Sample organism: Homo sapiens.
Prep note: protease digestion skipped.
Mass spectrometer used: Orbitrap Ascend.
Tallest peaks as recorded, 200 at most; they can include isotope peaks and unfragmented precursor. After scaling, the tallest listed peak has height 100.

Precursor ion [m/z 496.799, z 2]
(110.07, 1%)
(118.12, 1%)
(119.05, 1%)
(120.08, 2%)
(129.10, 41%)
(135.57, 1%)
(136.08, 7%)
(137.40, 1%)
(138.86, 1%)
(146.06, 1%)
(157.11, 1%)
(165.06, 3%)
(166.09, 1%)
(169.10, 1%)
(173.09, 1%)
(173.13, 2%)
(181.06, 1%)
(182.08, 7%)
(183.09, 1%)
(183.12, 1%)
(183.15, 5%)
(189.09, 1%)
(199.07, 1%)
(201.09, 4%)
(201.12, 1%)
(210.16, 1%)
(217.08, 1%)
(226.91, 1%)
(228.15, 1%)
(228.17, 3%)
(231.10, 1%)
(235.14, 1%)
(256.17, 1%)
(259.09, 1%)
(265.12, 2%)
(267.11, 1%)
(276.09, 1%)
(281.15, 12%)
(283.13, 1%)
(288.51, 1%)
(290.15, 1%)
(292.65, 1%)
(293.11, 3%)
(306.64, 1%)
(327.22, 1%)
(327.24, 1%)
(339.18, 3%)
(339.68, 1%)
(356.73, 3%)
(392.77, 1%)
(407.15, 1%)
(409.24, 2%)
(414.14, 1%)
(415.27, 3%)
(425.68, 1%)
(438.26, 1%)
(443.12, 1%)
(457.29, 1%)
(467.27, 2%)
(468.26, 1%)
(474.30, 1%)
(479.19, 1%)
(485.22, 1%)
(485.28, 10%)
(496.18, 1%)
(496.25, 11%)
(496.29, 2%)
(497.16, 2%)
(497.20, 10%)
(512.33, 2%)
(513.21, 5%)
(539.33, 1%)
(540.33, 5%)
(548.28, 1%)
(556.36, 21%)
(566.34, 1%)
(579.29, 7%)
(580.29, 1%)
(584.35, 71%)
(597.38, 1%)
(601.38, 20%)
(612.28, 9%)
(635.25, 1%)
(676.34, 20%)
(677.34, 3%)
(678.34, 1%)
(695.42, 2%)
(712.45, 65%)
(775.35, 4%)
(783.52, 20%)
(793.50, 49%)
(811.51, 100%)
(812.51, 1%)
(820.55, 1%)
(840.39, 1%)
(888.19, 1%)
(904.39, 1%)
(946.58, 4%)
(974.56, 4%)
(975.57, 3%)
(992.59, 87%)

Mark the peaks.
Imm-Y (136.08) | int. TV-28 (173.13) | y1 (182.08) | y1 M+1 (183.09) | int. TV (201.12) | b2 (228.15) | int. VK (228.17) | y2 (281.15) | b3 (327.22) | int. VKV (327.24) | b7^2 (356.73) | y3 (409.24) | a5 (457.29) | b5-18 (467.27) | b5-17 (468.26) | b5 (485.28) | a6 (556.36) | b6-18 (566.34) | b6 (584.35) | b7-17 (695.42) | b7 (712.45) | a8 (783.52) | b8-18 (793.50) | b8 (811.51) | prec (992.59)

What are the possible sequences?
{"RAVGTVKVY": "99%"}
Probable co-eluting peptide: HEM[Oxidation]VVYEA (2+), giving b2 (267.11) | b3 (414.14) | b4 (513.21) | b5 (612.28) | b6 (775.35)